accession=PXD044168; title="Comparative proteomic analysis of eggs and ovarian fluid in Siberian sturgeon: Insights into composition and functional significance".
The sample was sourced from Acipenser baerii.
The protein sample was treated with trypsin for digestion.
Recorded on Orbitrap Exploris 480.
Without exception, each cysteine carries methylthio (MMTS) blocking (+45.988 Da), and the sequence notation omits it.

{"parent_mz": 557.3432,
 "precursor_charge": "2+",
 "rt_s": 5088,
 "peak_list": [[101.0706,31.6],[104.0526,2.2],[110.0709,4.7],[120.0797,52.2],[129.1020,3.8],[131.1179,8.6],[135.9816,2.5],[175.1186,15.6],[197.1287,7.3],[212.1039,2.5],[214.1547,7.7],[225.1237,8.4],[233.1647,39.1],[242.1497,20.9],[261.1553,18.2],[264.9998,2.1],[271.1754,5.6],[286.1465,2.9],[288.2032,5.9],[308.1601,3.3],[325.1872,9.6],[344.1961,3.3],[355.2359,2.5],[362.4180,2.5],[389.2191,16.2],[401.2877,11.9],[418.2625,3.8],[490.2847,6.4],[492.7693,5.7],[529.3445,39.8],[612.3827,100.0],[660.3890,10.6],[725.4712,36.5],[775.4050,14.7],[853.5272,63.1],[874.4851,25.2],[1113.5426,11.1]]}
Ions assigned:
immonium Q	101.07
immonium F	120.08
y1	175.12
internal-LT(-18.01)	197.13
internal-T(-18.01)Q	212.10
internal-LQ-CO	214.15
a2	233.16
internal-LQ	242.15
y2-NH3	271.18
y2	288.20
internal-QLT(-18.01)	325.19
internal-LQL	355.24
b3	389.22
y3	401.29
y7-H2O++	418.26
y4	529.34
y5	612.38
y6	725.47
y7	853.53
Possible sequences:
1. FLQLT(-18.01)QLLR [0.90]
Mass error: +1.1 ppm; Matched intensity: 78%; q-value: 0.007; Precursor neutral mass: 1112.672 Da